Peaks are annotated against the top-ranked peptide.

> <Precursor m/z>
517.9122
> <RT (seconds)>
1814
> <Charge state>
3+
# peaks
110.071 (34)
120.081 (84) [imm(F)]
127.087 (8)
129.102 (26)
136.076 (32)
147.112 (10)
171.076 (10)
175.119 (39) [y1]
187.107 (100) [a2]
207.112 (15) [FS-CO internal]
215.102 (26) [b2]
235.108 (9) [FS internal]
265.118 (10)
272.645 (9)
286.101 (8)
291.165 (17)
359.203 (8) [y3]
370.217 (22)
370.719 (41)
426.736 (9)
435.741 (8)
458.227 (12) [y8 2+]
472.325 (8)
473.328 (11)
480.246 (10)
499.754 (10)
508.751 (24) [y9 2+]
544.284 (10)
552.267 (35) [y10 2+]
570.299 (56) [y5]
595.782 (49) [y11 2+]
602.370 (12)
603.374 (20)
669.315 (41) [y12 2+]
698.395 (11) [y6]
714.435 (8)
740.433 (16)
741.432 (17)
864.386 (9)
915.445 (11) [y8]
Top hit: DVFSSTGC(cam)KPNPSR
Confidence in the match: 99%
Mods: carbamidomethylation on C8
Molecular formula: C64H102N20O23S
Calculated monoisotopic mass: 1550.7147 Da
Precursor mass error: +0.0 ppm
Explained intensity: 58%
Backbone bonds with an ion: 9 of 13
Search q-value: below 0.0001
Taxon: Homo sapiens
Measured neutral mass: 1550.715 Da
Stretches of unproven order: D1-V2, G7-C8, P10-N11, P12-S13

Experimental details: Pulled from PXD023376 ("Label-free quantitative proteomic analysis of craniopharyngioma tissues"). The analysed material came from Homo sapiens. Sample details: material: tumor tissue; clinical group: adamantinomatous craniopharyngioma. The peptides result from digestion with trypsin. Note that the data were acquired on Q Exactive Plus with HCD fragmentation.